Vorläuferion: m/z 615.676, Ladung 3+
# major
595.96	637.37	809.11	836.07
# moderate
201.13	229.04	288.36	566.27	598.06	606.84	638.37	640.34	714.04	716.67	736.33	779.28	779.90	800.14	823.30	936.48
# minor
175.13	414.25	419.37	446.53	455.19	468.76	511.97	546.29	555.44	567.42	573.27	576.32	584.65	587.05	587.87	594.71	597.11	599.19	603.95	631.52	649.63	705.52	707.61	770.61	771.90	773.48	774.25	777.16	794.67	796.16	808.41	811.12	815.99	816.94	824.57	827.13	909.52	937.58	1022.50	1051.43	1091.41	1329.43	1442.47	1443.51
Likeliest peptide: DIANPLATILSVAM[+15.9949]MLR
Confidence in the match: very likely, 85%
Formula: C80H141N21O24S2
Explained intensity: 76%
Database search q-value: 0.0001
Measured neutral mass: 1844.006 Da
Annotation:
- y1, 175.13
- y2, 288.36
- y3, 419.37
- y4, 566.27
- y5, 637.37
- y6, 736.33
- y7, 823.30
- y8, 936.48
- y8(2+), 468.76
- y13(2+), 716.67
- y14(2+), 773.48
- y15(2+), 809.11
- b2, 229.04
- b4, 414.25
- b9, 909.52
- b9(2+), 455.19
- b10, 1022.50
- b10(2+), 511.97
- b11(2+), 555.44
- b13(2+), 640.34
- b14(2+), 714.04
- b15(2+), 779.28
- b16(2+), 836.07
- y15-H2O(2+), 800.14
- b11-H2O(2+), 546.29
- b12-H2O(2+), 595.96
- b13-H2O(2+), 631.52
- a2, 201.13
- y4+i, 567.42
- y5+i, 638.37
- y8+i, 937.58

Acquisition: Species in the dataset: Bathymodiolus thermophilus and Bathymodiolus azoricus. The sample: material: gill tissue. Peptides were produced with trypsin as the protease. Fragment tolerance: 0.5 m/z.